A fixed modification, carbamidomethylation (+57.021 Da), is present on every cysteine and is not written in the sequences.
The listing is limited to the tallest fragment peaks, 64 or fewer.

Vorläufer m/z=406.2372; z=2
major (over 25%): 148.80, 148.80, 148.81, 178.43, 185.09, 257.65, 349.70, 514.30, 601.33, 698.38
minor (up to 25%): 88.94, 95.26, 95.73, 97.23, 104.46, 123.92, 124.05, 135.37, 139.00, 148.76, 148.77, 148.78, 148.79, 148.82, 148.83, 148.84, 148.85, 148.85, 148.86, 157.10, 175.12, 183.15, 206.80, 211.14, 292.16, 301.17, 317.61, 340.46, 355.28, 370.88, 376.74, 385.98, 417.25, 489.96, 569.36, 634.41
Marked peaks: y1 +R 175.12, y3 +IE 417.25, y4 +P 514.30, y4^2 257.65, y5 +S 601.33, y5^2 301.17, y6 +P 698.38, y6^2 349.70, b2 +LP 211.14, y5-H2O^2 292.16, a2 183.15, int. PS-CO 157.10, int. PS 185.09
Candidates:
1. LPSPIER (98%)
Modified residues: none
Formula: C36H62N10O11
Explained intensity: 54%
Bond coverage: 5 of 6
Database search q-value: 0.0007
Measured neutral mass: 810.460 Da
Order not fixed by the main ion series: I5-E6

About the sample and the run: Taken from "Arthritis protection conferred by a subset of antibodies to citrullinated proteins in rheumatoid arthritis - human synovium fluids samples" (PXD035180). The origin of the sample is Homo sapiens. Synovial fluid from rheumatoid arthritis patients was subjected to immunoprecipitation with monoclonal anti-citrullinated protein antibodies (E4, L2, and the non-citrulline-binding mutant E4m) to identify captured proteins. Conditions of this sample: material: synovial fluid, immunoprecipitated; clinical group: rheumatoid arthritis. Protease: trypsin. How were the spectra acquired? On Orbitrap Fusion Lumos, using HCD.